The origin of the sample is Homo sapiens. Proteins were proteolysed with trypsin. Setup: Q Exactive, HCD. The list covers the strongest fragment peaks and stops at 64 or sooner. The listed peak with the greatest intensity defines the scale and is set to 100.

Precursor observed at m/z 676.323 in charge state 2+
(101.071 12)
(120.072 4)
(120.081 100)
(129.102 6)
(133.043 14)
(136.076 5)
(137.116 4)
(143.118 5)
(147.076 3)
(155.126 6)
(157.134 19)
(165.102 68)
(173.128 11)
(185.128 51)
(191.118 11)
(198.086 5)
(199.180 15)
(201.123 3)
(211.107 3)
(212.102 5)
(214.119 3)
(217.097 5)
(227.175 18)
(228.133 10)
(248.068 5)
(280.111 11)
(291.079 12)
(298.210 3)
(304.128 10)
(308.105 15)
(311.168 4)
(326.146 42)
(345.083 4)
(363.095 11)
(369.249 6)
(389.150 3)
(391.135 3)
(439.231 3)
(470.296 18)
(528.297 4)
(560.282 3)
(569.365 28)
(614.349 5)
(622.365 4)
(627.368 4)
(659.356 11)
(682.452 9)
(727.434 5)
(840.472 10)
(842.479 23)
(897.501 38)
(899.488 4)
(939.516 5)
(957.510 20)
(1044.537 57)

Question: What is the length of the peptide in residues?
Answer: 11 residues in total.

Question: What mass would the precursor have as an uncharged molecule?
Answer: The calculation (m/z − 1.00728) × 2 returns 1350.631 Da.

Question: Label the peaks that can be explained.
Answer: Imm-F at 120.081 | y9 at 1044.537 | y1 at 185.128 | y5 at 569.365 | y7 at 842.479 | y8 at 957.510 | y4 at 470.296 | b2 at 308.105 | Imm-C(cam) at 133.043 | a2 at 280.111 | internal C[Carbamidomethyl]SD at 363.095 | internal VT-CO at 173.128 | y6 at 682.452 | y3 at 369.249 | internal C[Carbamidomethyl]S at 248.068 | internal DC[Carbamidomethyl]I at 389.150 | y2 at 298.210 | internal VT at 201.123

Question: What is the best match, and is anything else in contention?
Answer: FC[Carbamidomethyl]SDC[Carbamidomethyl]IVTALR[Label:13C(6)15N(4)]
Confidence: confident, 99%
Not ruled out: none found

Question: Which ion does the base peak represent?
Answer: m/z 120.081 is assigned as Imm-F, that is, the immonium ion of phenylalanine.